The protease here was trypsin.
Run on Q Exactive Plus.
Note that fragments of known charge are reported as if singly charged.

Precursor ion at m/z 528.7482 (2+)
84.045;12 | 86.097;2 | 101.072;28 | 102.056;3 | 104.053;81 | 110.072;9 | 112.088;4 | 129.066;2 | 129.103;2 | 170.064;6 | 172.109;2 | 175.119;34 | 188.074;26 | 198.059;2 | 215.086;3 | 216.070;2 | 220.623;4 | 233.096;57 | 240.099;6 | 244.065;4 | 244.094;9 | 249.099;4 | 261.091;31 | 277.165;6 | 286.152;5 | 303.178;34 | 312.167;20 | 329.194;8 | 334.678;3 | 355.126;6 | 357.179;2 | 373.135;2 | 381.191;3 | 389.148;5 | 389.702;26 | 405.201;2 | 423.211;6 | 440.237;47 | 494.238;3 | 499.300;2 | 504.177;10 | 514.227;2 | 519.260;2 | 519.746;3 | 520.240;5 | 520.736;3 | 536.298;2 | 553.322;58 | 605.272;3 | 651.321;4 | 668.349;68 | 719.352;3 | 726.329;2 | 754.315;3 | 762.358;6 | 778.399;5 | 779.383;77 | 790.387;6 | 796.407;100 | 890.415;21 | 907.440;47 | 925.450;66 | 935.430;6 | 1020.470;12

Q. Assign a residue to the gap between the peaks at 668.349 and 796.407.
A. Gap: 128.058 | Match: glutamine (Q) | Residue mass: 128.059

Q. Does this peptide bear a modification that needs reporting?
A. None.

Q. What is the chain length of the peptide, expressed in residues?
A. A total of 8 residues.

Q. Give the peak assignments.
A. 175.119 is y1, 303.178 is y2, 440.237 is y3, 553.322 is y4, 277.165 is y4 2+, 668.349 is y5, 334.678 is y5 2+, 796.407 is y6, 925.450 is y7, 261.091 is b2, 389.148 is b3, 504.177 is b4, 754.315 is b6, 286.152 is y2-NH3, 423.211 is y3-NH3, 536.298 is y4-NH3, 651.321 is y5-NH3, 778.399 is y6-H2O, 779.383 is y6-NH3, 389.702 is y6-H2O 2+, 907.440 is y7-H2O, 233.096 is a2, 726.329 is a6, 519.746 is parent-H2O 2+, 520.240 is parent-NH3 2+, 244.094 is QD internal, 355.126 is EQD-H2O internal, 357.179 is QDL internal, 373.135 is EQD internal, 494.238 is QDLH internal, 84.045 is immonium E-H2O, 86.097 is immonium L/I, 101.072 is immonium Q, 102.056 is immonium E, 104.053 is immonium M, 110.072 is immonium H, 112.088 is immonium R-NH3

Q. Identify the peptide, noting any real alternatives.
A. MEQDLHQR
Match probability: 99%

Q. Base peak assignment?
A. You are looking at y6 at m/z 796.407, which corresponds to the last 6 residues (QDLHQR), charge 1+.

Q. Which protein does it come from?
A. Chaperone protein ClpB (clpB, A0A7H8UE04), residues 562 to 569; number of other genes with the same peptide: 1.

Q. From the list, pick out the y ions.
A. y1, y2, y3, y4, y5, y6 and y7.

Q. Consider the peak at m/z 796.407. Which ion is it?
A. Assignment for m/z 796.407: y6, i.e. the last 6 residues (QDLHQR), charge 1+.